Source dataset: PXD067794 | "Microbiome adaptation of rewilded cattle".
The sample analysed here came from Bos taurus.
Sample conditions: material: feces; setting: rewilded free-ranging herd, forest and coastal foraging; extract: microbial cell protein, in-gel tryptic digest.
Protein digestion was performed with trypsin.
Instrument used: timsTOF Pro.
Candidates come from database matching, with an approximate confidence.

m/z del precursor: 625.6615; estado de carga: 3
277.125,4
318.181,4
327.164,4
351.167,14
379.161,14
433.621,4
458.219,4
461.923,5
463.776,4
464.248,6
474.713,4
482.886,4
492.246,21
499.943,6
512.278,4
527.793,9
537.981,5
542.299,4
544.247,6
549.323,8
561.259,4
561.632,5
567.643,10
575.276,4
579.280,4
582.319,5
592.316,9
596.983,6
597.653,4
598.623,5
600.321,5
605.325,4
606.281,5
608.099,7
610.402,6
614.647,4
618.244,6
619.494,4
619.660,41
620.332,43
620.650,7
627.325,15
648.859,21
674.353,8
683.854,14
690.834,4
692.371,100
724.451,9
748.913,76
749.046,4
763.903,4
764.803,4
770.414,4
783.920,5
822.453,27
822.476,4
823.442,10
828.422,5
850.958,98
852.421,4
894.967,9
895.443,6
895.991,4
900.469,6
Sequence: SSGFLSIEW(ox)QNPRPLK
Certainty: likely
Measured neutral mass: 1873.963 Da
Peaks accounted for: 610.402 -> y(5); 724.451 -> y(6); 527.793 -> y(8)²⁺; 592.316 -> y(9)²⁺; 648.859 -> y(10)²⁺; 748.913 -> y(12)²⁺; 822.453 -> y(13)²⁺; 850.958 -> y(14)²⁺; 567.643 -> y(14)³⁺; 379.161 -> b(4); 492.246 -> b(5); 579.280 -> b(6); 692.371 -> b(7); 683.854 -> y(11)-NH3²⁺; 561.259 -> b(6)-H2O; 674.353 -> b(7)-H2O; 351.167 -> a(4); 464.248 -> a(5); 619.660 -> parent-H2O³⁺; 318.181 -> GFL internal